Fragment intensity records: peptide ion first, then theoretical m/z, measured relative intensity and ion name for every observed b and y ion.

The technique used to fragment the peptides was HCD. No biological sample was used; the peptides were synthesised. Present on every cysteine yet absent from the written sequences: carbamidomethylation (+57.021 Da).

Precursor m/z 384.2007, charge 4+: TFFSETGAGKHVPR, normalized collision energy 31
175.119/0.26 (y1+)
186.124/0.25 (y3++)
249.123/0.40 (b2+)
254.653/0.29 (y4++)
255.489/0.01 (y7+++)
272.172/0.80 (y2+)
274.496/0.02 (y8+++)
308.179/0.03 (y9+++)
318.701/0.05 (y5++)
347.211/0.26 (y6++)
371.240/0.39 (y3+)
382.730/0.26 (y7++)
396.192/0.09 (b3+)
411.241/1.00 (y8++)
429.226/0.02 (y12+++)
461.764/0.69 (y9++)
483.224/0.06 (b4+)
508.299/0.89 (y4+)
526.286/0.19 (y10++)
569.802/0.54 (y11++)
636.394/0.05 (y5+)
643.336/0.04 (y12++)
693.415/0.23 (y6+)
764.453/0.05 (y7+)
821.474/0.10 (y8+)
922.522/0.06 (y9+)

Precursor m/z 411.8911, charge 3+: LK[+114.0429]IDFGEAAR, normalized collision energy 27
159.100/0.03 (y3++)
175.119/0.21 (y1+)
246.156/0.30 (y2+)
252.132/0.03 (y5++)
292.674/0.05 (b4++)
317.193/1.00 (y3+)
325.666/0.03 (y6++)
356.229/0.16 (b2+)
366.208/0.04 (b5++)
394.719/0.02 (b6++)
446.236/0.54 (y4+)
469.313/0.07 (b3+)
503.257/0.86 (y5+)
560.791/0.02 (y9++)
584.340/0.41 (b4+)
650.326/0.18 (y6+)
731.409/0.11 (b5+)
765.353/0.10 (y7+)
788.430/0.19 (b6+)
878.437/0.04 (y8+)
917.473/0.04 (b7+)

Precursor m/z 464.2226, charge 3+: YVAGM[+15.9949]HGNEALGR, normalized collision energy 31
175.119/0.11 (y1+)
232.140/0.13 (y2+)
263.139/0.24 (b2+)
345.224/0.10 (y3+)
416.262/0.17 (y4+)
427.217/0.72 (y8++)
500.735/0.08 (y9++)
529.246/0.20 (y10++)
545.304/0.10 (y5+)
564.764/1.00 (y11++)
614.299/0.18 (y12++)
659.347/0.17 (y6+)
716.369/0.84 (y7+)
853.427/0.33 (y8+)

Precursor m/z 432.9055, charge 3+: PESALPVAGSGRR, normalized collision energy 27
175.119/0.02 (y1+)
227.103/0.15 (b2+)
302.170/0.01 (y6++)
314.135/0.03 (b3+)
385.172/0.02 (b4+)
400.230/0.23 (y8++)
456.772/0.08 (y9++)
492.291/0.09 (y10++)
498.256/0.04 (b5+)
532.295/0.03 (y5+)
535.807/1.00 (y11++)
600.328/0.57 (y12++)
603.332/0.03 (y6+)
799.453/0.04 (y8+)

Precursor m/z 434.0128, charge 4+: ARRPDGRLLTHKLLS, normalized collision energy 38
106.050/0.27 (y1+)
110.071/1.00 (imm(H))
192.627/0.20 (b3++)
219.134/0.26 (y2+)
228.146/0.09 (b2+)
241.153/0.04 (b4++)
270.488/0.12 (b7+++)
298.667/0.67 (b5++)
308.182/0.02 (b8+++)
327.178/0.02 (b6++)
345.877/0.02 (b9+++)
379.560/0.13 (b10+++)
384.247/0.05 (b3+)
405.228/0.08 (b7++)
425.246/0.53 (b11+++)
461.770/0.04 (b8++)
467.944/1.00 (b12+++)
481.299/0.04 (b4+)
505.639/0.08 (b13+++)
518.312/0.10 (b9++)
543.334/0.03 (b14+++)
568.836/0.19 (b10++)
596.326/0.19 (b5+)
637.365/0.52 (b11++)
701.413/0.04 (b12++)

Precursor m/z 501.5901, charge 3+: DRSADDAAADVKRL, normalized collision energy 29
132.102/0.14 (y1+)
258.187/0.43 (y4++)
272.135/0.05 (b2+)
273.119/0.03 (b5++)
288.203/0.10 (y2+)
315.700/0.24 (y5++)
330.633/0.20 (b6++)
351.219/0.56 (y6++)
359.167/0.02 (b3+)
366.151/0.33 (b7++)
386.737/0.36 (y7++)
401.670/0.23 (b8++)
416.298/0.39 (y3+)
422.256/0.25 (y8++)
430.204/0.06 (b4+)
437.188/0.05 (b9++)
479.769/0.07 (y9++)
494.702/0.03 (b10++)
515.366/0.40 (y4+)
537.283/0.02 (y10++)
545.231/0.19 (b5+)
616.318/0.04 (y12++)
630.393/0.88 (y5+)
660.258/0.84 (b6+)
686.334/0.02 (b13++)
701.430/0.86 (y6+)
731.295/1.00 (b7+)
772.468/0.34 (y7+)
802.333/0.54 (b8+)
843.505/0.02 (y8+)
873.370/0.08 (b9+)
988.397/0.22 (b10+)
1087.465/0.02 (b11+)

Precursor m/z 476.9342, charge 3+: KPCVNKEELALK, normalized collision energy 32
147.113/0.62 (y1+)
226.155/0.13 (b2+)
260.197/0.31 (y2+)
331.234/0.23 (y3+)
386.186/0.07 (b3+)
415.753/0.04 (y7++)
428.721/0.09 (b7++)
444.318/0.20 (y4+)
472.774/0.03 (y8++)
485.254/0.15 (b4+)
493.242/0.07 (b8++)
522.308/0.01 (y9++)
549.784/0.09 (b9++)
573.361/0.34 (y5+)
585.303/0.14 (b10++)
599.297/0.21 (b5+)
602.324/0.26 (y10++)
641.845/0.09 (b11++)
650.850/1.00 (y11++)
702.403/0.35 (y6+)
727.392/0.10 (b6+)
830.498/0.07 (y7+)
856.435/0.03 (b7+)
944.541/0.10 (y8+)
985.477/0.03 (b8+)
1043.609/0.10 (y9+)
1203.640/0.05 (y10+)

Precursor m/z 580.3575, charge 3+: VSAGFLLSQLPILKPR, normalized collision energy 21
187.108/0.26 (b2+)
258.145/0.03 (b3+)
272.172/0.01 (y2+)
315.166/0.05 (b4+)
362.247/0.10 (y6++)
418.789/0.03 (y7++)
462.235/0.08 (b5+)
482.819/0.04 (y8++)
526.335/0.26 (y9++)
575.319/0.06 (b6+)
582.877/0.42 (y10++)
639.419/0.46 (y11++)
688.403/0.03 (b7+)
712.953/0.21 (y12++)
723.488/0.09 (y6+)
741.464/0.47 (y13++)
776.982/1.00 (y14++)
820.498/0.68 (y15++)
903.493/0.01 (b9+)
1016.578/0.03 (b10+)

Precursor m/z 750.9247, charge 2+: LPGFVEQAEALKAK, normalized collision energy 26
147.113/0.03 (y1+)
211.144/0.06 (b2+)
218.150/0.11 (y2+)
268.166/0.04 (b3+)
346.245/0.08 (y3+)
415.234/0.08 (b4+)
459.329/0.02 (y4+)
514.302/0.07 (b5+)
530.366/0.04 (y5+)
543.811/0.01 (y10++)
617.346/0.03 (y11++)
643.345/0.04 (b6+)
645.856/0.11 (y12++)
659.409/0.03 (y6+)
677.872/0.09 (b13++)
694.383/1.00 (y13++)
730.446/0.06 (y7+)
771.404/0.03 (b7+)
842.441/0.02 (b8+)
858.504/0.06 (y8+)
971.483/0.03 (b9+)
987.547/0.16 (y9+)
1042.520/0.07 (b10+)
1086.615/0.12 (y10+)
1155.604/0.07 (b11+)
1233.684/0.02 (y11+)
1283.699/0.01 (b12+)
1290.705/0.10 (y12+)
1354.737/0.01 (b13+)
1387.758/0.02 (y13+)

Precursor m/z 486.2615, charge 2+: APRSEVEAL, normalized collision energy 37
132.102/0.60 (y1+)
169.097/0.01 (b2+)
203.139/0.29 (y2+)
271.140/0.03 (b5++)
320.674/0.01 (b6++)
325.198/0.06 (b3+)
385.196/0.02 (b7++)
412.230/0.03 (b4+)
541.273/0.66 (b5+)
640.341/0.41 (b6+)
769.384/1.00 (b7+)
840.421/0.16 (b8+)

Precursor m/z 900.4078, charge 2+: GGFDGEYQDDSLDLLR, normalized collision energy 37
115.050/0.04 (b2+)
175.119/0.58 (y1+)
262.119/0.17 (b3+)
288.203/0.20 (y2+)
377.146/0.17 (b4+)
401.287/1.00 (y3+)
434.167/0.03 (b5+)
516.314/0.25 (y4+)
563.210/0.03 (b6+)
629.398/0.13 (y5+)
716.430/0.82 (y6+)
831.457/0.52 (y7+)
946.484/0.57 (y8+)
1074.543/0.38 (y9+)
1237.606/0.57 (y10+)
1366.649/0.07 (y11+)
1423.670/0.18 (y12+)
1538.697/0.05 (y13+)